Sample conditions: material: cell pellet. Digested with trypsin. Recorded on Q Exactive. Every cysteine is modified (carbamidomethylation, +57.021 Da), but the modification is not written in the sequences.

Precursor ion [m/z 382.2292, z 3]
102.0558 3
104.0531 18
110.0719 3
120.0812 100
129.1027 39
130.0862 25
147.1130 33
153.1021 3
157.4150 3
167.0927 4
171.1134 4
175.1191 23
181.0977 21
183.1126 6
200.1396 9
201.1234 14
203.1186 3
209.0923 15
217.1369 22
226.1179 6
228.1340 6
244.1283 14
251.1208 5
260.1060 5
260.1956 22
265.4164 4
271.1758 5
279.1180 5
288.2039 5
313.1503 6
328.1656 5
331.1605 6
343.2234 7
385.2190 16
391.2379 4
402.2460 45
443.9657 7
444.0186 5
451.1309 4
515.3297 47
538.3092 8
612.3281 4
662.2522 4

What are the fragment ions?
y1 +R at 175.12, y2 +I at 288.20, y3 +N at 402.25, y4 +L at 515.33, b2 +KD at 244.13, b3 +S at 331.16, y2-17 at 271.18, y3-17 at 385.22, b2-18 at 226.12, b3-18 at 313.15

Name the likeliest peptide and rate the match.
KDSISVLNIR (confidence 99%)

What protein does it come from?
Flagellar M-ring protein (fliF, A0A0B7GQF1, Treponema phagedenis), residues 439 to 448.

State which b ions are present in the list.
b2 and b3.